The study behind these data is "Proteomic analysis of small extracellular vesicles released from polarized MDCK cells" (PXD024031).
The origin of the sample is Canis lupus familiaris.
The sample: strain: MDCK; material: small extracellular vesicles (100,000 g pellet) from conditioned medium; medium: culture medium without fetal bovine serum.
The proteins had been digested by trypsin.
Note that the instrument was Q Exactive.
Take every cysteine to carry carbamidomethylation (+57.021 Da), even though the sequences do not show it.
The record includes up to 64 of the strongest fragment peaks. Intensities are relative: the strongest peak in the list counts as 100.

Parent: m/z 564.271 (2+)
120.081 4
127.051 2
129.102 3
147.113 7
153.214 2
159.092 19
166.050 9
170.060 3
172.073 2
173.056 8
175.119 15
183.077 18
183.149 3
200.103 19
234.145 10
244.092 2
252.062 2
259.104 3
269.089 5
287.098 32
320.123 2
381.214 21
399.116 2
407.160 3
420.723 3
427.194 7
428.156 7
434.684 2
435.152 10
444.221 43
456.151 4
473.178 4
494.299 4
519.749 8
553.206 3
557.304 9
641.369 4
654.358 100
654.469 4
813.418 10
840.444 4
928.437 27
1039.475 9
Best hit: AQDGDFIFSK
Confidence: very high
Formula: C51H74N12O17 | Share of listed intensity explained: 34% | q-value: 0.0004 | Observed mass: 1126.527 Da
Marked peaks: 147.11 -> y1+ | 234.15 -> y2+ | 381.21 -> y3+ | 494.30 -> y4+ | 641.37 -> y5+ | 813.42 -> y7+ | 928.44 -> y8+ | 200.10 -> b2+ | 129.10 -> y1-H2O+ | 1039.48 -> y9-NH3+ | 519.75 -> y9-H2O++ | 183.08 -> b2-NH3+ | 320.12 -> internal-GDF | 435.15 -> internal-DGDF | 120.08 -> immonium F
Another precursor seems to contribute: DGNWPIPGDR/2 at m/z 563.77, with 173.06 -> b2+ | 175.12 -> y1+ | 287.10 -> b3+ | 444.22 -> y4+ | 473.18 -> b4+ | 557.30 -> y5+ | 654.36 -> y6+